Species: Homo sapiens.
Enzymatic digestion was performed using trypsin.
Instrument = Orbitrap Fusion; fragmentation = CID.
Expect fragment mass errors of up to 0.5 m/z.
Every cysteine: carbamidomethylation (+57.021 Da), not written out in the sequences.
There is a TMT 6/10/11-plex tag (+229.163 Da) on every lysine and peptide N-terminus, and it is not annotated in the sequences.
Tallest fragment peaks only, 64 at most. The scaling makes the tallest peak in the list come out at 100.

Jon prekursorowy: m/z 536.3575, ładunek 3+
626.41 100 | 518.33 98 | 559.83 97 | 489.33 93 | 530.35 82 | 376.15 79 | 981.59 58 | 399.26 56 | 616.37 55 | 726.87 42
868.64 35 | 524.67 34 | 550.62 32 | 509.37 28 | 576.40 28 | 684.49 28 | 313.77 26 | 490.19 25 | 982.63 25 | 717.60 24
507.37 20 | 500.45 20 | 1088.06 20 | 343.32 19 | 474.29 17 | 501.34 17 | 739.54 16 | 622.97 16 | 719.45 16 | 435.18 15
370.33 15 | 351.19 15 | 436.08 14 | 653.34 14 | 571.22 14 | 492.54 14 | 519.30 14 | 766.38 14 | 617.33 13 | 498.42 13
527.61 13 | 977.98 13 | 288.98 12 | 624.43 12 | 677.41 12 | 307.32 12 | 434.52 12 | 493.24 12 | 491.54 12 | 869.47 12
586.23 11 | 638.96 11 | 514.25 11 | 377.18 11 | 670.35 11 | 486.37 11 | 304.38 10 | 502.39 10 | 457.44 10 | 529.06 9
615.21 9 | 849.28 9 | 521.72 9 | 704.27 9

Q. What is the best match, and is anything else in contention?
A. LPMILALHLK, 90%

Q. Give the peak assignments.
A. 376.15 y1, 489.33 y2, 626.41 y3, 739.54 y4, 343.32 b1, 571.22 b3, 684.49 b4, 399.26 b5 2+, 868.64 b6, 981.59 b7, 491.54 b7 2+, 559.83 b8 2+, 616.37 b9 2+, 530.35 prec-H2O 3+, 377.18 y1 isotope, 490.19 y2 isotope, 869.47 b6 isotope, 982.63 b7 isotope

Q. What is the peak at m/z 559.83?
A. m/z: 559.83 | Ion: b8 2+ | Description: the first 8 residues (LPMILALH), charge 2+

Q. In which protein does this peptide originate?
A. Ubiquitin carboxyl-terminal hydrolase 12 (USP12, O75317), residues 251 to 260 (not unique: other genes encoding it, 1).

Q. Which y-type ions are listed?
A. y1, y2, y3 and y4.